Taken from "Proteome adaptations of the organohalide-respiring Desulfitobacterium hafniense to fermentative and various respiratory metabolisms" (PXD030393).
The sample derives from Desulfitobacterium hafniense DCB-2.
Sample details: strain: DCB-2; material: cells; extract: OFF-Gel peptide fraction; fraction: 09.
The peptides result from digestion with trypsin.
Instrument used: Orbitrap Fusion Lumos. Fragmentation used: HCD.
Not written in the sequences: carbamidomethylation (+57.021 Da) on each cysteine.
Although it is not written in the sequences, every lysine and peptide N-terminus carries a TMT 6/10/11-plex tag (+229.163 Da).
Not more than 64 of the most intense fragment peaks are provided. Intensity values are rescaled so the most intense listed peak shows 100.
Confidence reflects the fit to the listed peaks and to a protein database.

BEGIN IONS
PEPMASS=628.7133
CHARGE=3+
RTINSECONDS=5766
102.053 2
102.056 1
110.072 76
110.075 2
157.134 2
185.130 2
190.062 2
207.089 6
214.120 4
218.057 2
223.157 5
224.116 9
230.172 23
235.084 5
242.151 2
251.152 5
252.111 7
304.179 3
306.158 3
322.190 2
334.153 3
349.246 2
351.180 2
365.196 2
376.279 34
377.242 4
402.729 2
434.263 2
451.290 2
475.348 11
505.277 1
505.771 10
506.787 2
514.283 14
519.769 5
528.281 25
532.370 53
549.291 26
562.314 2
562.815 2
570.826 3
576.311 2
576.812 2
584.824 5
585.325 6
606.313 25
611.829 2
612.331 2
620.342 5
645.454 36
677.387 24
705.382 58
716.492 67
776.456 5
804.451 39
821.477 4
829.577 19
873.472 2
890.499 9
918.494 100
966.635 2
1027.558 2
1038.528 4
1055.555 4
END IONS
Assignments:
918.494  b7
110.072  imm. H
716.492  y5
705.382  b5
532.370  y3
804.451  b6
645.454  y4
376.279  y1
549.291  b3
606.313  b4
528.281  b8^2
677.387  a5
230.172  intact tag
829.577  y6
475.348  y2
890.499  a7
224.116  internal NH-CO
252.111  internal NH
585.325  b9^2 iso1
620.342  b10^2
584.824  b9^2
223.157  internal HL-CO
519.769  b8-NH3^2
251.152  internal HL
776.456  a6
1038.528  b8-NH3
377.242  b1
214.120  internal VN
1055.555  b8
365.196  internal NHL
434.263  b2
185.130  internal LA
966.635  y7
349.246  a1
576.812  b9-NH3^2 iso1
612.331  b10-NH3^2 iso1
242.151  internal ALG
322.190  internal HLA
351.180  internal VNH
611.829  b10-NH3^2
576.311  b9-NH3^2
157.134  internal LA-CO
1027.558  a8
Rank 1: FGDGVVNHLALGVK (almost certain, 99%)
Mods: only the fixed ones
Precursor mass error: +7.7 ppm
Share of listed intensity explained: 91%
Bond coverage: 13 of 13
Source protein: Glyoxalase/bleomycin resistance protein/dioxygenase (Dhaf_1334, B8G272)
Position in protein: 67-80
Taxon: Desulfitobacterium hafniense
Observed mass: 1883.118 Da